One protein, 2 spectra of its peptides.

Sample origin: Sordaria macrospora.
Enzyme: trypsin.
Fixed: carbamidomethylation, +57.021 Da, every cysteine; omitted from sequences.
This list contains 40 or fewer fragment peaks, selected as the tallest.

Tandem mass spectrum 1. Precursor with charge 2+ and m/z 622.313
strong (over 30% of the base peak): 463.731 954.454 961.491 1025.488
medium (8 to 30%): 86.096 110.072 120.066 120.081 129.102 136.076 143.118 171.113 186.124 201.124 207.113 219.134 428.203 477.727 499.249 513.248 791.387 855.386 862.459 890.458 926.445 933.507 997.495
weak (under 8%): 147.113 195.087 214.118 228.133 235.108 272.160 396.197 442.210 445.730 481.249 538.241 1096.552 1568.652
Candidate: AYM(ox)RPYGVAVT
Confidence in the match: 0.99
Competing matches: none close
Peaks accounted for: y1 (120.066) | immonium Y (136.076) | VA-CO internal (143.118) | VA internal (171.113) | y2-H2O (201.124) | a2 (207.113) | y2 (219.134) | GVA internal (228.133) | b2 (235.108) | y3-H2O (272.160) | b7²⁺ (428.203) | b8²⁺ (477.727) | b9²⁺ (513.248) | b4 (538.241) | b7-CH4SO (791.387) | b7 (855.386) | b8-CH4SO (890.458) | b8 (954.454) | b9-CH4SO (961.491) | a9 (997.495) | b9 (1025.488)

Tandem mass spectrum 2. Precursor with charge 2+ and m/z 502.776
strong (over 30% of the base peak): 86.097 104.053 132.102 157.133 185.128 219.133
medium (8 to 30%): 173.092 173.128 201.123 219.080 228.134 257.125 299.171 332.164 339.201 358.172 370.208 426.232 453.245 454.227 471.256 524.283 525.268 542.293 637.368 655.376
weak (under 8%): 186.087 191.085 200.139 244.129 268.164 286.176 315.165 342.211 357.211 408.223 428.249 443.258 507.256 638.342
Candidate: AITAANIMSL
Confidence in the match: 0.99
Competing matches: none close
Peaks accounted for: immonium L/I (86.097) | immonium M (104.053) | y1 (132.102) | a2 (157.133) | TA internal (173.092) | b2 (185.128) | AN internal (186.087) | MS-CO internal (191.085) | NI-CO internal (200.139) | y2-H2O (201.123) | MS internal (219.080) | y2 (219.133) | NI internal (228.134) | TAA internal (244.129) | AAN internal (257.125) | b3-H2O (268.164) | b3 (286.176) | ANI internal (299.171) | y3-H2O (332.164) | b4-H2O (339.201) | b4 (357.211) | TAAN internal (358.172) | AANI internal (370.208) | b5 (428.249) | b6-H2O (524.283) | b6-NH3 (525.268) | b6 (542.293) | b7-H2O (637.368) | b7 (655.376)

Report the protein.
Proteasome alpha-type subunits domain-containing protein (SMACR_05500, A0A8S9A1W0).

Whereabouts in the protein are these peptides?
AITAANIMSL (29-38), AYMRPYGVAVT (127-137).

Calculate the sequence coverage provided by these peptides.
21 of 254 residues; coverage 8%.